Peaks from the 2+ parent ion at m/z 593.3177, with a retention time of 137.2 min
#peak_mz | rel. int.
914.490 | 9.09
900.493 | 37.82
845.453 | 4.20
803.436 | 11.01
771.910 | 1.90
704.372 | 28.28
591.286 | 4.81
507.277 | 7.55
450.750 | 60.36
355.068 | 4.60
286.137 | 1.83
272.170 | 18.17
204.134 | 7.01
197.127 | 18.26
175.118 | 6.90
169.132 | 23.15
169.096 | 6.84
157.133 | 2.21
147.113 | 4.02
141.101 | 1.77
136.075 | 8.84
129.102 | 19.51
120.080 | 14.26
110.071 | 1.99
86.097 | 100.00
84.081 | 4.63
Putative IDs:
- GDLPVLQQMGK, secure
Modified residues: none
Calculated mass: 1184.6223 Da
Share of listed intensity explained: 78%
Bonds covered: 6 of 10
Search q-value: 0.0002
Source protein: Cytochrome C (PP_1659, Q88MB5)
Order not shown by the fragments: G1-L3, Q7-M9
Fragment annotation:
m/z 147.113: y1 +K
m/z 204.134: y2 +G
m/z 591.286: y5 +QQM
m/z 704.372: y6 +L
m/z 803.436: y7 +V
m/z 900.493: y8 +P
m/z 450.750: y8^2
m/z 286.137: b3 +GDL
m/z 129.102: y1-H2O
m/z 169.132: int(PV-CO)
m/z 197.127: int(PV)
m/z 84.081: Imm-K-NH3
m/z 86.097: Imm-L/I

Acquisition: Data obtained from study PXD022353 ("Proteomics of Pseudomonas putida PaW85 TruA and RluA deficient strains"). Sample: Pseudomonas putida KT2440. Sample details: strain: PaW85 (KT2440 isogenic); material: whole cells; genotype: wild type; medium: M9 glucose + casamino acids; time: mid-log phase. Protease: trypsin. Which instrument? LTQ Orbitrap XL.